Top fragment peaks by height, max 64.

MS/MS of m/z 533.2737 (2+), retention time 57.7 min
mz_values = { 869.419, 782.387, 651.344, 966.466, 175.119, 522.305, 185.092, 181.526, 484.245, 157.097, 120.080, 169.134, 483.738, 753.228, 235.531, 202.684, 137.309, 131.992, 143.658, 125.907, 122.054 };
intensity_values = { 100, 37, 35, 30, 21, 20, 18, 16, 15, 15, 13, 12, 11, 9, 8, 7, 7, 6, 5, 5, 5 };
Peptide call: VPSMESLFR
Confidence in the match: 0.99
Chemical formula: C47H76N12O14S
Calculated mass: 1064.5325 Da
Backbone bonds with an ion: 6 of 8
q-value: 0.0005
From protein: Golgin subfamily A member 4 (Golga4, Q91VW5)
Protein positions: 91-99
Neutral mass: 1064.533 Da
Order taken from the database: S6-F8
Peak assignments:
* 120.080 = Imm-F
* 157.097 = int. PS-CO
* 169.134 = a2
* 175.119 = y1
* 185.092 = int. PS
* 483.738 = y8++
* 522.305 = y4
* 651.344 = y5
* 782.387 = y6
* 869.419 = y7
* 966.466 = y8

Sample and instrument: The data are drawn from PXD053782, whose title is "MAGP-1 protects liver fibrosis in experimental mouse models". Species: Mus musculus. Recorded for this sample: material: liver extracellular matrix scaffold; genotype: wild type (Mfap2+/+ littermate); treatment: carbon tetrachloride (CCl4) injection; time: 8 weeks of CCl4; extract: decellularized insoluble matrix, in-solution digest. Protein cleavage by trypsin. Acquired on LTQ Orbitrap Elite with HCD.